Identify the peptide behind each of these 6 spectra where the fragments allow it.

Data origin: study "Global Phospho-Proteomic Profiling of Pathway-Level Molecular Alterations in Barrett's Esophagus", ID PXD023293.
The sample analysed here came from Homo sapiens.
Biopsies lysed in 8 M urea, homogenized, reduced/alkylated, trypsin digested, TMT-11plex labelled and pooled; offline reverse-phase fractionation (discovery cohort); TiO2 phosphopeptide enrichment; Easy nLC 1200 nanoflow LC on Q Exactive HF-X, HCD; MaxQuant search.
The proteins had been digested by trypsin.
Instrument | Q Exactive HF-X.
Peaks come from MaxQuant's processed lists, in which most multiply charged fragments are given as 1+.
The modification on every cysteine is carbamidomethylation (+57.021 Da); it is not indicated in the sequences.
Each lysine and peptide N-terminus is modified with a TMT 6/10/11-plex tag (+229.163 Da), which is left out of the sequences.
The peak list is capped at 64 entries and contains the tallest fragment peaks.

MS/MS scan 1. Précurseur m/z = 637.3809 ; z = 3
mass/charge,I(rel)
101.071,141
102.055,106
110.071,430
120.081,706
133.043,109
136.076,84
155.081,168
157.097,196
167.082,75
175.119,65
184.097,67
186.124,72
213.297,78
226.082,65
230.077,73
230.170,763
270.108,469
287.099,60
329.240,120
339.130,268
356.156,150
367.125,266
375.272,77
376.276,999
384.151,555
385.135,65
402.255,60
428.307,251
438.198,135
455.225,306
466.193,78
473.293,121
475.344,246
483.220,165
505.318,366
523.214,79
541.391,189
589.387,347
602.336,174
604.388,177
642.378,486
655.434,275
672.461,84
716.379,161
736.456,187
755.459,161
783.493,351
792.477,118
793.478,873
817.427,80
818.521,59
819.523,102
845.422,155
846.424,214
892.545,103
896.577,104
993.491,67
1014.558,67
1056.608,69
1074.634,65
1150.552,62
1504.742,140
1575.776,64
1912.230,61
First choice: VVLNQLCVLHEK - very strong, 99%
Formula: C80[13C]8H150N20[15N]2O22S; Calculated mass: 1909.1225 Da; Precursor mass error: -0.8 ppm; Bonds covered: 11 of 11
Fragment ions: y1 376.276, y2 505.318, y3 642.378, y4 755.459, y6 1014.558, b1 329.240, b2 428.307, b3 541.391, b4 655.434, b5 783.493, b6 896.577, b7 1056.608, imm. Q 101.071, imm. E 102.055, imm. H 110.071, imm. C(cam) 133.043, cleaved tag 230.170

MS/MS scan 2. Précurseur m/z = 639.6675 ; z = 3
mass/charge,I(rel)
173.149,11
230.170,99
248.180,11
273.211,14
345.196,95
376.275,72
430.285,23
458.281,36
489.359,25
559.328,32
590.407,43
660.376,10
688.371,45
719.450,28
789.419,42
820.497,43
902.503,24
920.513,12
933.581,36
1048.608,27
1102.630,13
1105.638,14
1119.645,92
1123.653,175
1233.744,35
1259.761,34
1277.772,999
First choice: QGPTNEAQM[Oxidation]AAAAALAR at M+1 - weak, 50%; or QGP[Oxidation]TNEAQMAAAAALAR at M+1 - very weak, 10%
These differ only in where the modification sits.
Fragment ions (best match): y4 430.285, cleaved tag 230.170

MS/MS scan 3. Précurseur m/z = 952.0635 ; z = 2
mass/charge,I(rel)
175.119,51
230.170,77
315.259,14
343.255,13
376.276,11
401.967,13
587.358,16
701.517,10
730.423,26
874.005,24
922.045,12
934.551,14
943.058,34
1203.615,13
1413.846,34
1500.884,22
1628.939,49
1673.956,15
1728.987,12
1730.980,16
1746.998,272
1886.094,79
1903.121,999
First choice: LKQQSELQSQVR at M+1 - strong, 90%
Formula: C76[13C]8H146N22[15N]2O25; Calculated mass: 1901.1100 Da; Bonds covered: 6 of 11
Fragment ions: y1 175.119, y6 730.423, b1 343.255, b8 1413.846, b9 1500.884, b10 1628.939, a1 315.259, precursor-NH3²⁺ 943.058, cleaved tag 230.170

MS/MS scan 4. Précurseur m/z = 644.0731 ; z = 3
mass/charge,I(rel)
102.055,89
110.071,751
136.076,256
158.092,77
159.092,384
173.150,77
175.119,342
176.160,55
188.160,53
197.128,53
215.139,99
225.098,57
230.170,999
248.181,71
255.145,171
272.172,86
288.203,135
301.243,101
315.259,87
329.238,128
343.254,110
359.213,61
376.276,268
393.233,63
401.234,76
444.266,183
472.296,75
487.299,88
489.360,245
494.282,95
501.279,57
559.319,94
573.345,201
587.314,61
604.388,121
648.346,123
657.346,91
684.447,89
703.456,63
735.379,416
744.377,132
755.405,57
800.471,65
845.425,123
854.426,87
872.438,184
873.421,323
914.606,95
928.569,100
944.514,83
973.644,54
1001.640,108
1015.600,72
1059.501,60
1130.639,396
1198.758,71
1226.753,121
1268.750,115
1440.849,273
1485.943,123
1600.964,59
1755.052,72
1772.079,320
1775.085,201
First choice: VDLKSPQVDIK at M+1 - very strong, 99%
Formula: C79[13C]12H156N17[15N]3O24; Calculated mass: 1928.1915 Da; Bonds covered: 8 of 10
Fragment ions: y1 376.276, y2 489.360, y3 604.388, y4 703.456, y6 928.569, y7 1015.600, y9 1485.943, y10 1600.964, b1 329.238, b2 444.266, b4 914.606, b5 1001.640, b7 1226.753, b9 1440.849, a1 301.243, a5 973.644, a7 1198.758, cleaved tag 230.170

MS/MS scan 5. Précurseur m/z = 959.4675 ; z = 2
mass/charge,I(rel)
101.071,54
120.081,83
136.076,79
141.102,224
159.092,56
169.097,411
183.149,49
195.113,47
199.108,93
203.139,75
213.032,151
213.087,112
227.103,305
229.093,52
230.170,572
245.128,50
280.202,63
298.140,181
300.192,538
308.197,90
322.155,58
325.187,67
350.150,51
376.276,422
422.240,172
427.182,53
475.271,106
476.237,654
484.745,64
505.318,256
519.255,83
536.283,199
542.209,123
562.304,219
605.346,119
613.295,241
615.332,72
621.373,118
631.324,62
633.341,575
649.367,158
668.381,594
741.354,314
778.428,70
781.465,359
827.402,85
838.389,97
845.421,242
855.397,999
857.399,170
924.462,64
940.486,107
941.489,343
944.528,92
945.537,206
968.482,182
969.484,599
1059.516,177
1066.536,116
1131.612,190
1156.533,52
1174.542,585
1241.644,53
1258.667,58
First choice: SSASAPDVDDPEAFPAL - very strong, 99%
Formula: C81[13C]4H129N18[15N]O31; Calculated mass: 1916.9206 Da; Precursor mass error: -0.1 ppm; Bonds covered: 8 of 16
Fragment ions: y2 203.139, y3 300.192, b3 475.271, b4 562.304, b5 633.341, b7 845.421, b9 1059.516, b10 1174.542, b5-H2O 615.332, b7-H2O 827.402, b10-H2O 1156.533, a5 605.346, int PEA 298.140, int PDVD 427.182, int PDVDD 542.209, int PEAFPA 613.295, imm. F 120.081, cleaved tag 230.170

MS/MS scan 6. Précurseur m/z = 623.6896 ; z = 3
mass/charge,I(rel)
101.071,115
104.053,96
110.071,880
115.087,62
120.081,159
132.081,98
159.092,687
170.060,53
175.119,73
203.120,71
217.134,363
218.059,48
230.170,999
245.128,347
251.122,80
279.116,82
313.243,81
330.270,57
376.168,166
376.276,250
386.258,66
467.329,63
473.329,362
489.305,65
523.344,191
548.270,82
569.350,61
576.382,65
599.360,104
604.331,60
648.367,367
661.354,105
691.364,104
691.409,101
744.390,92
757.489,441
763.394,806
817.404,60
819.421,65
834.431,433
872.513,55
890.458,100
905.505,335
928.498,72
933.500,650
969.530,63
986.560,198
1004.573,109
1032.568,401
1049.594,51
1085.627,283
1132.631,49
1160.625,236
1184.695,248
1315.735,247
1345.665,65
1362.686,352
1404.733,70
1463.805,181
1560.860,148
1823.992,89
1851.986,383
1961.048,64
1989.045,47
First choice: CTGLTQIETLFK - weak, 55%
Fragment ions: y1 376.276, y2 523.344, b3 548.270, b4 661.354, b6 890.458, b5-H2O 744.390, imm. Q 101.071, imm. F 120.081, cleaved tag 230.170